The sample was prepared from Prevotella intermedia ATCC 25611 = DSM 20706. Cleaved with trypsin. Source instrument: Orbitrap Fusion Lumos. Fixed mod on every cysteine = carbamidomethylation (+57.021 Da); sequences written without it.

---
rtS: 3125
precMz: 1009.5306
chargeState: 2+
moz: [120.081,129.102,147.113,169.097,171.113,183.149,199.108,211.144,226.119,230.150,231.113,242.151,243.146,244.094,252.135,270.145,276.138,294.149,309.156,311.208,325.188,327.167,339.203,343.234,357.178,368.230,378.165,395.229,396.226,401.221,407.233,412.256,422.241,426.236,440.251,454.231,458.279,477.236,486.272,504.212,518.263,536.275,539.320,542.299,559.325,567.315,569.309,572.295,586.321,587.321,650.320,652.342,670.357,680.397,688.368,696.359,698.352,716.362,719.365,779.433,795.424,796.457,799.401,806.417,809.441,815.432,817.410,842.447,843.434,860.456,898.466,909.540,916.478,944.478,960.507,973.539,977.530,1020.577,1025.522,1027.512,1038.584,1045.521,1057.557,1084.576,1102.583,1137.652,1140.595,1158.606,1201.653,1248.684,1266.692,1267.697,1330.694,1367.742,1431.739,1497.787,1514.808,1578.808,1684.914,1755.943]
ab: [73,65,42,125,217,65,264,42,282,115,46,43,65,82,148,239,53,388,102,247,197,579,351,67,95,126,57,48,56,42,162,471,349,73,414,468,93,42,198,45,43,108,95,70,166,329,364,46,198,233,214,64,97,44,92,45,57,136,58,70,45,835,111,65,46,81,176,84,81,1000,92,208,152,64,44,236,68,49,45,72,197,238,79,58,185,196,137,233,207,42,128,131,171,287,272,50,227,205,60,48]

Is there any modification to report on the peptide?
Affirmative: oxidation on M17.

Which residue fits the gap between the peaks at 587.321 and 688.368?
Subtraction gives 101.047, which matches the residue mass of threonine (T) (101.048).

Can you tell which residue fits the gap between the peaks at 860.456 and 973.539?
The residue mass of leucine or isoleucine (L/I) is 113.084, which matches the gap of 113.083.

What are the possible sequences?
#1 TPAGLFTEVELPINEIM[+15.9949]K - secure

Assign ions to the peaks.
  120.081 imm(F)
  129.102 y1-H2O
  147.113 y1
  169.097 internal PA
  171.113 a2
  183.149 internal LP-CO
  199.108 b2
  211.144 internal LP
  226.119 internal PAG
  230.150 y2-CH4SO
  242.151 a3
  244.094 internal NE
  252.135 b3-H2O
  270.145 b3
  276.138 y2-H2O
  294.149 y2
  309.156 b4-H2O
  325.188 internal PIN
  327.167 b4
  339.203 internal PAGL
  343.234 y3-CH4SO
  357.178 internal INE
  378.165 internal FTE
  407.233 y3
  412.256 a5
  422.241 b5-H2O
  440.251 b5
  454.231 internal PINE
  477.236 internal FTEV
  486.272 internal PAGLF
  504.212 internal NEIM[+15.9949]
  518.263 y4-H2O
  536.275 y4
  559.325 a6
  567.315 internal PINEI
  569.309 b6-H2O
  586.321 y5-CH4SO
  587.321 b6
  650.320 y5
  670.357 b7-H2O
  688.368 b7
  796.457 y7-CH4SO
  799.401 b8-H2O
  817.410 b8
  842.447 y7-H2O
  843.434 y7-NH3
  860.456 y7
  898.466 b9-H2O
  909.540 y8-CH4SO
  916.478 b9
  973.539 y8
  977.530 precursor-CH4SO 2+
  1027.512 b10-H2O
  1038.584 y9-CH4SO
  1045.521 b10
  1084.576 y9-H2O
  1102.583 y9
  1137.652 y10-CH4SO
  1140.595 b11-H2O
  1158.606 b11
  1201.653 y10
  1266.692 y11-CH4SO
  1267.697 y11-CH4SO M+1
  1330.694 y11
  1367.742 y12-CH4SO
  1431.739 y12
  1514.808 y13-CH4SO
  1578.808 y13
  1684.914 y15-CH4SO

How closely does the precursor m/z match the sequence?
+1.2 ppm, based on a calculated m/z of 1009.5294.

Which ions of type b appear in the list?
b2, b3, b4, b5, b6, b7, b8, b9, b10 and b11.